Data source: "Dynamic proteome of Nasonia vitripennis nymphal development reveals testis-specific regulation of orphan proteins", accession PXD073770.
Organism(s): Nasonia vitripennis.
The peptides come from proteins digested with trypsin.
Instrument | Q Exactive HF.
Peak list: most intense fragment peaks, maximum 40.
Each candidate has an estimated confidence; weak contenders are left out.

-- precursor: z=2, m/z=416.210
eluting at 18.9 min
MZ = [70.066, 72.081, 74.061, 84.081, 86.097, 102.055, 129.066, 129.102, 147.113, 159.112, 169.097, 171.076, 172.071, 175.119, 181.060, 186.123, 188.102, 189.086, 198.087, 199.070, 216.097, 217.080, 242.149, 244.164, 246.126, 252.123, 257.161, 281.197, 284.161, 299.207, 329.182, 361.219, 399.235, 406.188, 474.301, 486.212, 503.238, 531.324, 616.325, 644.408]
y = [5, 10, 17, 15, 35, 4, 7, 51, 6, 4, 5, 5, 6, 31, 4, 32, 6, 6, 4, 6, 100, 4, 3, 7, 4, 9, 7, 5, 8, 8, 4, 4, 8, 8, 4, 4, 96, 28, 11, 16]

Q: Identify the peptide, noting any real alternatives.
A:
- TNIPC(+57.02)AR, 99%

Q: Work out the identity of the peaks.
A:
* 175.119 = y1
* 406.188 = y3
* 503.238 = y4
* 252.123 = y4^2+
* 616.325 = y5
* 216.097 = b2
* 329.182 = b3
* 486.212 = y4-NH3
* 198.087 = b2-H2O
* 199.070 = b2-NH3
* 74.061 = a1
* 188.102 = a2
* 70.066 = imm(P)
* 86.097 = imm(L/I)
Probably co-isolated: GKIGIVSR, 2+, precursor 415.27. Ions: b2 186.123, b3 299.207, y3 361.219, y4 474.301, y5 531.324, y6 644.408